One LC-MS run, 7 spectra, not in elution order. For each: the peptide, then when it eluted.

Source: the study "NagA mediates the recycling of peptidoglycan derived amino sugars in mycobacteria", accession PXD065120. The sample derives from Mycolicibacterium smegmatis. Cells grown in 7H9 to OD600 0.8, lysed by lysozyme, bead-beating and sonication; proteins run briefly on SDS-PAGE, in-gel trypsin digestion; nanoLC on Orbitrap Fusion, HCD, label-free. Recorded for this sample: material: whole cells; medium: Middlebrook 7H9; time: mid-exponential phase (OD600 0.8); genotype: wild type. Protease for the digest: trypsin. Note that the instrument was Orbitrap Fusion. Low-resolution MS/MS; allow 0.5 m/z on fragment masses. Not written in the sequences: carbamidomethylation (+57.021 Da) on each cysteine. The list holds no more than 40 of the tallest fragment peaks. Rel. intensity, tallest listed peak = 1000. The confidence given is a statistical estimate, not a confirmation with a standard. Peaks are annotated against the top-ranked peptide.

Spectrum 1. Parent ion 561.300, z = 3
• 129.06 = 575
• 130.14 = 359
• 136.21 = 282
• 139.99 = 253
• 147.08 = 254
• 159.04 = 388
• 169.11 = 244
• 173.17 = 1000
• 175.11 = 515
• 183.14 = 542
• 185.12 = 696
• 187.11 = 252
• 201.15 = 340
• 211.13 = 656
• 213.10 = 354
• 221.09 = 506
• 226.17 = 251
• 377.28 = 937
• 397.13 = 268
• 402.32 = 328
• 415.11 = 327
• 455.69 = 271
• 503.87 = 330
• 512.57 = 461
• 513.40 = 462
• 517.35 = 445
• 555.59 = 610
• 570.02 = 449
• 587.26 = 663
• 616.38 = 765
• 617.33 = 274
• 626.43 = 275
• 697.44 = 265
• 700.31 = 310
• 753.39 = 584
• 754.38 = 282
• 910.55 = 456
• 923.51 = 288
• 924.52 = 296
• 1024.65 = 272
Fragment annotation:
  175.11 y1
  402.32 y3
  517.35 y4
  616.38 y5
  753.39 y6
  377.28 y6^2+
  923.51 y8
  1024.65 y9
  213.10 b2-NH3
  555.59 prec-H2O^3+
  617.33 y5 isotope
Assignment: QTSDLLTGLHVDVQR
Conf.: 99%
Other contenders: none close
Eluted at 63.1 min

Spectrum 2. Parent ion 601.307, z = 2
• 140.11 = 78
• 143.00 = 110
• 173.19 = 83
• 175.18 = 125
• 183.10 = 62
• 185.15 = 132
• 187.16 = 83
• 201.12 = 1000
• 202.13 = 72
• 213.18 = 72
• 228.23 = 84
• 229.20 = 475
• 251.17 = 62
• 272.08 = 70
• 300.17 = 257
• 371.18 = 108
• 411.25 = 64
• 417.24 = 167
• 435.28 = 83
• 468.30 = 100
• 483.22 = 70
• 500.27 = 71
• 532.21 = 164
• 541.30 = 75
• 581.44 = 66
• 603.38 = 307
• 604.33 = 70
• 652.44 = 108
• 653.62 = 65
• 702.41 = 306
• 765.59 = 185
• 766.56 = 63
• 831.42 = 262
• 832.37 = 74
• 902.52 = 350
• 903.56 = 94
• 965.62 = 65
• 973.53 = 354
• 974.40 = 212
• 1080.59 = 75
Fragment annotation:
  175.18 y1
  417.24 y3
  532.21 y4
  603.38 y5
  702.41 y6
  831.42 y7
  902.52 y8
  973.53 y9
  229.20 b2
  300.17 b3
  371.18 b4
  500.27 b5
  483.22 b5-NH3
  581.44 b6-H2O
  652.44 b7-H2O
  201.12 a2
  272.08 a3
  604.33 y5 isotope
  832.37 y7 isotope
  903.56 y8 isotope
  974.40 y9 isotope
Assignment: DIAAEVADLER
Conf.: 99%
Other contenders: none close
Eluted at 79.9 min

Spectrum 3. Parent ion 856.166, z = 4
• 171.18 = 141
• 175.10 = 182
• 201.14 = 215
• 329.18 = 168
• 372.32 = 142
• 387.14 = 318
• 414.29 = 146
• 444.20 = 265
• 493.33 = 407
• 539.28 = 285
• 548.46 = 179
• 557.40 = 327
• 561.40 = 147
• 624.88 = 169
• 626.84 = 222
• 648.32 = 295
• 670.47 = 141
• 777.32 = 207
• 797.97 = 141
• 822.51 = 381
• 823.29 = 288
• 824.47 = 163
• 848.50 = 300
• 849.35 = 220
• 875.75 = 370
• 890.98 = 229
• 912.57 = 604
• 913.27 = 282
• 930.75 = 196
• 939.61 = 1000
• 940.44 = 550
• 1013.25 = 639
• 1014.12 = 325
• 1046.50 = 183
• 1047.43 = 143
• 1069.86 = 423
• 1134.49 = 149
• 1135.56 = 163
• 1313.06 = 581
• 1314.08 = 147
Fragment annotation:
  175.10 y1
  561.40 y5
  648.32 y6
  777.32 y7
  848.50 y8
  493.33 y9^2+
  822.51 y15^2+
  890.98 y16^2+
  939.61 y17^2+
  626.84 y17^3+
  1013.25 y18^2+
  1069.86 y19^2+
  1313.06 y25^2+
  875.75 y25^3+
  171.18 b2
  329.18 b4
  557.40 b6
  670.47 b7
  912.57 b10
  444.20 y4-H2O
  539.28 b6-H2O
  414.29 a5
Assignment: IGTGLDIQGGGSDLIFPHHEYSAAHAESVTGER
Conf.: 99%
Other contenders: none close
Eluted at 63.3 min

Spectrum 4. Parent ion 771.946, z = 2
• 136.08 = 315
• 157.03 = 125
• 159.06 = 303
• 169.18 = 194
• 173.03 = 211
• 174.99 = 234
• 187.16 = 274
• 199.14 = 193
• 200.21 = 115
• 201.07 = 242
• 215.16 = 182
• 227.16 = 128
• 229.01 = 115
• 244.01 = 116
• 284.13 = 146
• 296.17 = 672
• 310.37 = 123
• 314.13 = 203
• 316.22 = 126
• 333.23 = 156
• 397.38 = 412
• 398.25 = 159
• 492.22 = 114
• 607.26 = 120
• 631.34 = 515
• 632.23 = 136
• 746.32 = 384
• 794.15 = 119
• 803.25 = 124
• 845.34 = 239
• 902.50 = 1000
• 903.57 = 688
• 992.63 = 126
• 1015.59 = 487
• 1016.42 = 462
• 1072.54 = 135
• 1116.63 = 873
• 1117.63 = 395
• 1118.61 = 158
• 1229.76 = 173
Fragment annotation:
  174.99 y1
  333.23 y3
  631.34 y6
  746.32 y7
  845.34 y8
  902.50 y9
  1015.59 y10
  1116.63 y11
  1229.76 y12
  201.07 b2
  314.13 b3
  157.03 y1-H2O
  316.22 y3-NH3
  296.17 b3-H2O
  173.03 a2
  632.23 y6 isotope
  903.57 y9 isotope
  1117.63 y11 isotope
Assignment: ISLITLGVDNLAASR
Conf.: 99%
Other contenders: none close
Eluted at 94.6 min

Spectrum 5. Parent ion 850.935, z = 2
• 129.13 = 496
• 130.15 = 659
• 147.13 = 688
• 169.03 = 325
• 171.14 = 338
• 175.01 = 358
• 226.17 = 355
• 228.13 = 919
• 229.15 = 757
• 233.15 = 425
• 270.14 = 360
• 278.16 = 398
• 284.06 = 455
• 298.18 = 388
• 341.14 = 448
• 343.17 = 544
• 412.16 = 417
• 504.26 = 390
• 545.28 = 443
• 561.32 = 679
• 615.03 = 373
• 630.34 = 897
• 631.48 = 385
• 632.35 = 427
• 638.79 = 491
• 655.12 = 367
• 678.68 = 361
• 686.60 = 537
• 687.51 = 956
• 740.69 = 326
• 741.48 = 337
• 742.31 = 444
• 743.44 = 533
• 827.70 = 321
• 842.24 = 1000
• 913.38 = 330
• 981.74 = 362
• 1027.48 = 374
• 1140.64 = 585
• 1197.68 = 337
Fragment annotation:
  147.13 y1
  278.16 y2
  504.26 y4
  561.32 y5
  228.13 b2
  343.17 b3
  1027.48 b10
  1140.64 b11
  1197.68 b12
  129.13 a1
  842.24 prec-H2O^2+
Assignment: RADGAQIDSLLGPEMK
Conf.: 99%
Other contenders: none close
Eluted at 58.5 min

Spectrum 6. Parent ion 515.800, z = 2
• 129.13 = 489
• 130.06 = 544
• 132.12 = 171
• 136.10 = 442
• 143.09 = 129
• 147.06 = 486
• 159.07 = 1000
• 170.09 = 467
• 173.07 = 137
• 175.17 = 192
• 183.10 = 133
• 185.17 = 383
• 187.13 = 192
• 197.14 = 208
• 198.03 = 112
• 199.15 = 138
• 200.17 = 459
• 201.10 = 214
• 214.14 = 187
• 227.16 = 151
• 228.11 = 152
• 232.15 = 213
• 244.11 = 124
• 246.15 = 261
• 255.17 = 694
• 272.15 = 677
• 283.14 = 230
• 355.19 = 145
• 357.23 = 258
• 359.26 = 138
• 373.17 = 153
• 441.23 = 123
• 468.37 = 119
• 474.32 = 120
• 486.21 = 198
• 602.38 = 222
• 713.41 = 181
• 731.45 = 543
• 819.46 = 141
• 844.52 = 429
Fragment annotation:
  147.06 y1
  246.15 y2
  359.26 y3
  602.38 y6
  731.45 y7
  844.52 y8
  129.13 y1-H2O
  130.06 y1-NH3
  228.11 y2-H2O
  713.41 y7-H2O
  272.15 a2
Assignment: WLESGVIVK
Conf.: 99%
Other contenders: none close
Eluted at 55.9 min

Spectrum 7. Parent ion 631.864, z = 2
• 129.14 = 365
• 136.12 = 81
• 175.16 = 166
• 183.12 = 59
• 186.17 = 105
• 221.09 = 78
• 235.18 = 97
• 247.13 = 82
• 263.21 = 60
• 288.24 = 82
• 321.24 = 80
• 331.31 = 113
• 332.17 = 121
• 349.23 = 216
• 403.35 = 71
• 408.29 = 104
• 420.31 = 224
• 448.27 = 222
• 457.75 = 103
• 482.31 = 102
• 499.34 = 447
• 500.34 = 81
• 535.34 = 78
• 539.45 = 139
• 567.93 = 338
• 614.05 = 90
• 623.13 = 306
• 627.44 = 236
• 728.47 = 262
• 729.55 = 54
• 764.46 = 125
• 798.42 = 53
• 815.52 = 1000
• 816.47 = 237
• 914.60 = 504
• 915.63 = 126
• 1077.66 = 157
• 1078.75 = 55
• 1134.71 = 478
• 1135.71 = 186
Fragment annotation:
  175.16 y1
  288.24 y2
  499.34 y4
  627.44 y5
  728.47 y6
  815.52 y7
  408.29 y7^2+
  914.60 y8
  457.75 y8^2+
  1077.66 y9
  539.45 y9^2+
  1134.71 y10
  567.93 y10^2+
  186.17 b2
  349.23 b3
  448.27 b4
  535.34 b5
  764.46 b7
  482.31 y4-NH3
  798.42 y7-NH3
  331.31 b3-H2O
  332.17 b3-NH3
  321.24 a3
  420.31 a4
  623.13 prec-H2O^2+
  136.12 imm Y
  500.34 y4 isotope
  729.55 y6 isotope
  816.47 y7 isotope
  915.63 y8 isotope
  1078.75 y9 isotope
  1135.71 y10 isotope
Assignment: KGYVSTKPNIR
Conf.: 99%
Other contenders: none close
Eluted at 21.4 min